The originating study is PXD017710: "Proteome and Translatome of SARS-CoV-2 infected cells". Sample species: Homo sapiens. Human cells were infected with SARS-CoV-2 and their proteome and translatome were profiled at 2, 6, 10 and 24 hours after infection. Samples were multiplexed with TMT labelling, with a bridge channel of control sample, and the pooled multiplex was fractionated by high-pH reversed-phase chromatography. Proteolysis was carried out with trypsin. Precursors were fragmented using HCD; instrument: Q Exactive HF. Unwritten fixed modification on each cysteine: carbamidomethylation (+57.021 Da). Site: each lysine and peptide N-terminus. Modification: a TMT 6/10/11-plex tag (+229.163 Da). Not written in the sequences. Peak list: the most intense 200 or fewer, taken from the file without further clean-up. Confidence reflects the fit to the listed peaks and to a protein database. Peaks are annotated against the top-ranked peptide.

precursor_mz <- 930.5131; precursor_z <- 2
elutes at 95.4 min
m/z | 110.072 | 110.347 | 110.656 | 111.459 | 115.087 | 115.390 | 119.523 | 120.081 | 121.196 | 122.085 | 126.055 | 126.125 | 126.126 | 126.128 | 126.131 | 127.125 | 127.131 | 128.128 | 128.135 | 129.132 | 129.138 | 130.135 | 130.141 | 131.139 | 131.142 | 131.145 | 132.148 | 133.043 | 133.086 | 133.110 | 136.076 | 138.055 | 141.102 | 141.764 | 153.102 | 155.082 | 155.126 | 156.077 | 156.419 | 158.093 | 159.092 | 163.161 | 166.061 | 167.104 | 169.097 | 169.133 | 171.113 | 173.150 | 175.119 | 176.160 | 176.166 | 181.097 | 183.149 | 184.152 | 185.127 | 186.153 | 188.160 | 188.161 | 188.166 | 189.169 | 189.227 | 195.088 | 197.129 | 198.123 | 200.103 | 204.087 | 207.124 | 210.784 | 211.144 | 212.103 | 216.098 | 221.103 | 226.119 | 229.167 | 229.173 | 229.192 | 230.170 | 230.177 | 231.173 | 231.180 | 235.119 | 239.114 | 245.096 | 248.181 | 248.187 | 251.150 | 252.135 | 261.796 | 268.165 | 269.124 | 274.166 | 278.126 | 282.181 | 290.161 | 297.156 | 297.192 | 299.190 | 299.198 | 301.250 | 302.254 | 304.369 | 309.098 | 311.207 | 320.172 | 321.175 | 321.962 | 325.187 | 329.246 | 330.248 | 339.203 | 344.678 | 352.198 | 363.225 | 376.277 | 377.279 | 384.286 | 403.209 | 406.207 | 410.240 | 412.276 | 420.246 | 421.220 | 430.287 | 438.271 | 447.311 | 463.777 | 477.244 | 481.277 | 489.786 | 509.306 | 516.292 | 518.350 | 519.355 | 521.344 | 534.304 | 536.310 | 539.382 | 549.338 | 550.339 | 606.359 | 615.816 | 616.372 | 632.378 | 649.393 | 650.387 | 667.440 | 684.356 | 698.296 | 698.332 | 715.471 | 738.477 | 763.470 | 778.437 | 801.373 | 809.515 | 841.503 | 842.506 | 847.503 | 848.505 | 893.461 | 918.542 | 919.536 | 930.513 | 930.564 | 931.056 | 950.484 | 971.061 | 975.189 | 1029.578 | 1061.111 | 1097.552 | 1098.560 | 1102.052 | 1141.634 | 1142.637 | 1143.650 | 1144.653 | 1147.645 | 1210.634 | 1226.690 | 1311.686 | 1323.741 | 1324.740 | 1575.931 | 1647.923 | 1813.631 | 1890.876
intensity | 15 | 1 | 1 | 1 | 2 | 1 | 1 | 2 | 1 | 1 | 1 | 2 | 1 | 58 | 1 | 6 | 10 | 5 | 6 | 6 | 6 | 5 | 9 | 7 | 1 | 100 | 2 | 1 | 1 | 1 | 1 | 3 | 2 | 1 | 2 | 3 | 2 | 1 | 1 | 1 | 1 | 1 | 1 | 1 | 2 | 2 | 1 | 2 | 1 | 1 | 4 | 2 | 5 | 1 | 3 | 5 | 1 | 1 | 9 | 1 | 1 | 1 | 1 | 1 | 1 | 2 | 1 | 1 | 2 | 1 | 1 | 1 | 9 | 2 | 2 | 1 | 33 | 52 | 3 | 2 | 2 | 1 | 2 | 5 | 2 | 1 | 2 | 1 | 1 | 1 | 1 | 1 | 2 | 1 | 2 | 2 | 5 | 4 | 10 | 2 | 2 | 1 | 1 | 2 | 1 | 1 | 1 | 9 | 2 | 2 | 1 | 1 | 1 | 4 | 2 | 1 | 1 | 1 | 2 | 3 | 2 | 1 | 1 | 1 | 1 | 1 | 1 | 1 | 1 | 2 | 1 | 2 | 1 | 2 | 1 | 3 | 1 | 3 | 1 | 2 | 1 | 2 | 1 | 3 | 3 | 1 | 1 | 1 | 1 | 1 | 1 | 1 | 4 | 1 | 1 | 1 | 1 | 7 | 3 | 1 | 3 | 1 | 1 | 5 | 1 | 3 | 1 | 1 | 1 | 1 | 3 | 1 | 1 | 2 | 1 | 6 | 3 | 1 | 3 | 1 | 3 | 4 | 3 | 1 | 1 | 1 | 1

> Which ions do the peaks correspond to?
376.28  y1 +K
536.31  y2 +C
649.39  y3 +L
778.44  y4 +E
893.46  y5 +D
950.48  y6 +G
1097.55  y7 +F
1210.63  y8 +L
1311.69  y9 +T
299.19  b1 +S(-h2o)
412.28  b2 +L
549.34  b3 +H
650.39  b4 +T
763.47  b5 +L
632.38  b4-H2O
384.29  a2
521.34  a3
930.51  precursor(2+)
110.07  imm(H)
120.08  imm(F)
133.04  imm(C(cam))
230.17  whole tag
126.13  reporter
126.13  reporter
126.13  reporter
126.13  reporter
127.13  reporter
127.13  reporter
128.13  reporter
128.14  reporter
129.13  reporter
129.14  reporter
130.14  reporter
130.14  reporter
131.14  reporter
131.14  reporter
131.15  reporter
132.15  reporter M+1
231.17  whole tag M+1
377.28  y1 M+1
550.34  b3 M+1
1098.56  y7 M+1

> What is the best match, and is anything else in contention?
S(-h2o)LHTLFGDELCK
Estimated confidence: probable

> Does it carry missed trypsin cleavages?
None were missed.

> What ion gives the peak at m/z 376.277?
The signal at m/z 376.277 corresponds to y1, namely the last residue (K), charge 1+.

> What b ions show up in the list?
b1, b2, b3, b4 and b5.